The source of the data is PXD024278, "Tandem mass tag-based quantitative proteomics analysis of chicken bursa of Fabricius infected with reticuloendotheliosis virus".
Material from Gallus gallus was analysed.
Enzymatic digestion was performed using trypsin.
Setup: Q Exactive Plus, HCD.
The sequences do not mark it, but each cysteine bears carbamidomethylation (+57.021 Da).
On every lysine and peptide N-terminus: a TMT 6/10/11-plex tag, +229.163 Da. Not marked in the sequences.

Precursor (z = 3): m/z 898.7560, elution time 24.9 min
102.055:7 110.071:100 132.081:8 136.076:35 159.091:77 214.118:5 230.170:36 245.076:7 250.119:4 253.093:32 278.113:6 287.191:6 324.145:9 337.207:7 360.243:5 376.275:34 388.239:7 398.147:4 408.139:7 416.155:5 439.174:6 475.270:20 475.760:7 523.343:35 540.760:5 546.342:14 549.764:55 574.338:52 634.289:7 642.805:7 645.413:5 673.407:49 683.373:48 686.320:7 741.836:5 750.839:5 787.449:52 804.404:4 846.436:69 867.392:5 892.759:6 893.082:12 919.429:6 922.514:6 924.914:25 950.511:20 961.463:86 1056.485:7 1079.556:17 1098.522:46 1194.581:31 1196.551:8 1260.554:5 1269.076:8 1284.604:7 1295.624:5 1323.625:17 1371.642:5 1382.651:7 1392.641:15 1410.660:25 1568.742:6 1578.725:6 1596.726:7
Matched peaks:
ion	m/z
y1 +K	376.28
y2 +F	523.34
y3 +C	683.37
y4 +Y	846.44
y5 +D	961.46
y6 +H	1098.52
y6^2	549.76
y7 +W	1284.60
y7^2	642.81
y8 +S	1371.64
y8^2	686.32
y9^2 +E	750.84
b1 +G	287.19
b2 +T	388.24
b3 +S	475.27
b4 +V	574.34
b5 +V	673.41
b6 +N	787.45
b7 +Y	950.51
b8 +E	1079.56
b9 +D	1194.58
b10 +E	1323.63
b11 +S	1410.66
b12 +W	1596.73
b13^2 +H	867.39
b14^2 +D	924.91
y6-18^2	540.76
y7-17^2	634.29
y9-18^2	741.84
b11-18	1392.64
b12-18	1578.73
a2	360.24
a4	546.34
a5	645.41
a7	922.51
a10	1295.62
a12	1568.74
precursor-18^3	892.76
precursor-17^3	893.08
int. VN	214.12
int. ED	245.08
int. NY-28	250.12
int. HD	253.09
int. NY	278.11
int. WH	324.15
int. YED	408.14
int. HDY	416.16
int. WHD	439.17
imm. E	102.06
imm. H	110.07
imm. Y	136.08
imm. W	159.09
tag ion	230.17
Likeliest peptide: GTSVVNYEDESWHDYCFK
Posterior probability: 99%
Calculated mass: 2693.2474 Da | Precursor mass error: -0.4 ppm | Explained intensity: 94% | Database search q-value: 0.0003 | From protein: Four and a half LIM domains protein 1 (FHL1, A0A8V0YQA1) | Protein positions: 346-363 | Taxon: Gallus gallus | Observed mass: 2693.246 Da | Order taken from the database: none